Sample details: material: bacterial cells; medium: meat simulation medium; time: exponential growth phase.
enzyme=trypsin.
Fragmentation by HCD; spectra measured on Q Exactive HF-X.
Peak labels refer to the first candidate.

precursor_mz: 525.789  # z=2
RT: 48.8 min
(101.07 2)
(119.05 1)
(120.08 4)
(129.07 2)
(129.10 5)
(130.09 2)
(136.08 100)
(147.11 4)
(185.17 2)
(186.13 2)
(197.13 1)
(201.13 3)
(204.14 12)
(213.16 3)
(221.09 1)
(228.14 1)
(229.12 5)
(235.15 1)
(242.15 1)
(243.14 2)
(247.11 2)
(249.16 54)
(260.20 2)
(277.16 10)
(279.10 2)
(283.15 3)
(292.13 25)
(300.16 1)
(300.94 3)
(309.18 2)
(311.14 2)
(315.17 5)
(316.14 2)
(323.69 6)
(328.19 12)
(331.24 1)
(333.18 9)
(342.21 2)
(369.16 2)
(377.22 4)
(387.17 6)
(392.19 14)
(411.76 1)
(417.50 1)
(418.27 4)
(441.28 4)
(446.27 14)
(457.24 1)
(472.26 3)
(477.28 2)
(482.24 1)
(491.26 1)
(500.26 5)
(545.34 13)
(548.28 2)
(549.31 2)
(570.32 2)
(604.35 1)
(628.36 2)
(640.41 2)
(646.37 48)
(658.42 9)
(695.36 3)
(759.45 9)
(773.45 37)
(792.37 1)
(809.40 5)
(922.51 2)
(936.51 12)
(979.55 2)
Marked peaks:
m/z 147.11: y1 +K
m/z 260.20: y2 +L
m/z 331.24: y3 +A
m/z 418.27: y4 +S
m/z 549.31: y5 +M
m/z 646.37: y6 +P
m/z 323.69: y6^2+
m/z 759.45: y7 +L
m/z 922.51: y8 +Y
m/z 979.55: y9 +G
m/z 129.07: b2 +AG
m/z 292.13: b3 +Y
m/z 129.10: y1-H2O
m/z 130.09: y1-NH3
m/z 628.36: y6-H2O
m/z 315.17: y6-NH3^2+
m/z 101.07: a2
m/z 221.09: GY internal
m/z 249.16: YL-CO internal
m/z 277.16: YL internal
m/z 316.14: PMS internal
m/z 387.17: PMSA internal
m/z 500.26: PMSAL internal
m/z 136.08: Y immonium
Match: AGYLPMSALK
Match confidence: 90%
Runners-up: none close
Molecular formula: C48H79N11O13S
Cleavages seen: 9 of 9
Order not shown by the fragments: none